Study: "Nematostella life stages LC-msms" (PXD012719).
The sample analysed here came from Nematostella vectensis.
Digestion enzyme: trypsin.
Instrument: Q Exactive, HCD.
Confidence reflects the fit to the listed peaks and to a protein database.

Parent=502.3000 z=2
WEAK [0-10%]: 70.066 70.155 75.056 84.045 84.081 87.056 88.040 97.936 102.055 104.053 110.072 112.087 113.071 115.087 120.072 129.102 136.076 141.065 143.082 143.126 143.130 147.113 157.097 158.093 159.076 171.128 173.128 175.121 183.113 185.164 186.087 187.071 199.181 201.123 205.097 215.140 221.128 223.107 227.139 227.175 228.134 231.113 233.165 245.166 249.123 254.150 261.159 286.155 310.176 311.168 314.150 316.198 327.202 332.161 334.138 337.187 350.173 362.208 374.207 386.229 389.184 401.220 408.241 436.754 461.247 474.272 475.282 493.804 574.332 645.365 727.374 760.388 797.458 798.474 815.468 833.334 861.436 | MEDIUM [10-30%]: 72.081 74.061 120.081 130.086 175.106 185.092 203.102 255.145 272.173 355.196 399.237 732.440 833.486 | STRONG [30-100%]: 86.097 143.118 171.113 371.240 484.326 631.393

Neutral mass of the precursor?
The neutral mass is 1002.585 Da, from (m/z − 1.00728) × 2.

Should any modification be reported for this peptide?
No.

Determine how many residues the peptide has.
It has 9 residues.

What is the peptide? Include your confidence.
GITTFIVPR - almost certain, 99%

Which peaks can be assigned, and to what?
70.066 Imm-P, 72.081 Imm-V, 74.061 Imm-T, 86.097 Imm-L/I, 112.087 Imm-R-NH3, 120.081 Imm-F, 143.118 a2, 158.093 y1-NH3, 171.113 b2, 175.106 internal-TT-CO, 175.121 y1, 185.092 internal-TT-H2O, 203.102 internal-TT, 215.140 internal-IT, 221.128 internal-TF-CO, 231.113 internal-TF-H2O, 233.165 internal-FI-CO, 249.123 internal-TF, 254.150 b3-H2O, 255.145 y2-NH3, 261.159 internal-FI, 272.173 y2, 316.198 y5++, 332.161 internal-TTF-H2O, 350.173 internal-TTF, 355.196 b4-H2O, 362.208 internal-TFI, 371.240 y3, 408.241 y7-H2O++, 484.326 y4, 631.393 y5, 732.440 b7, 815.468 y7-H2O, 833.486 y7

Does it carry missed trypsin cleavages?
The peptide contains none.

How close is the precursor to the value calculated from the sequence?
-0.8 ppm, based on a calculated m/z of 502.3004.